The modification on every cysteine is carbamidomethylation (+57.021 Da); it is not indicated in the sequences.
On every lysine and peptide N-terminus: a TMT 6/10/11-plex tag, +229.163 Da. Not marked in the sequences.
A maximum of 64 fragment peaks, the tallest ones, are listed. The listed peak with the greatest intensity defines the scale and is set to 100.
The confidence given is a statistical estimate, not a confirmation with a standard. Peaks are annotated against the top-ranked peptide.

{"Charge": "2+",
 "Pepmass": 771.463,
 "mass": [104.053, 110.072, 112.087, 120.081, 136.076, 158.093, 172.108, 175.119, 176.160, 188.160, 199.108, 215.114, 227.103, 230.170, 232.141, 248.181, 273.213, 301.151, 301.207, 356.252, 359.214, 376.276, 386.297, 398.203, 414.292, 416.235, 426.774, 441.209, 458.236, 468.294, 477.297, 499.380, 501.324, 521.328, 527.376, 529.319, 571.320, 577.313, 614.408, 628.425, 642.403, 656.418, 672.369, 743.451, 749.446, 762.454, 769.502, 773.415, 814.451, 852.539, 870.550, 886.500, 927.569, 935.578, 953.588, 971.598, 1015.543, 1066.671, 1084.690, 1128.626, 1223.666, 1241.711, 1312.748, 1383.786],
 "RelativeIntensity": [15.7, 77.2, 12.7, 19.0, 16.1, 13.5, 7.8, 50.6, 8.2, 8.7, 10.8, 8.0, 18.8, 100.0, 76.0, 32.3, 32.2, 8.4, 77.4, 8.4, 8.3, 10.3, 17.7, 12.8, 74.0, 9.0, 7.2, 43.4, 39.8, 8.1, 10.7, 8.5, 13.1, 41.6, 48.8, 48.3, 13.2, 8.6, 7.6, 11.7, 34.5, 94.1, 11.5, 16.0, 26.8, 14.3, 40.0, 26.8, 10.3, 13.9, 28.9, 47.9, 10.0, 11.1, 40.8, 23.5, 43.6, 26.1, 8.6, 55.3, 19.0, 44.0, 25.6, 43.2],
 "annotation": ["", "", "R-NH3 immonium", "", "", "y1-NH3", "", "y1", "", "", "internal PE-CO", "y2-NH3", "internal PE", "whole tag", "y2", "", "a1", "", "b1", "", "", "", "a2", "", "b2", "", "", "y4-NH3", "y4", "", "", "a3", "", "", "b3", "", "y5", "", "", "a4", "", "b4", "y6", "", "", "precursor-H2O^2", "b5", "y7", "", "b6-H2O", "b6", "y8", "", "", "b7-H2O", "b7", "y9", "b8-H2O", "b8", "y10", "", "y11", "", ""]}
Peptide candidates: {"ALLEITTLPEGR": "90%"}
Chemical formula: C66[13C]4H121N16[15N]O21
Explained intensity: 67%
Cleavages seen: 10 of 11
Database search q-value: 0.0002
Residues the ladder does not order: P9-E10

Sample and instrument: Taxon: Staphylococcus aureus. Conditions of this sample: tmt mix: ticagrelor doses and temperatures (2D thermal proteome profiling). Cleavage enzyme: trypsin. The instrument used was Q Exactive.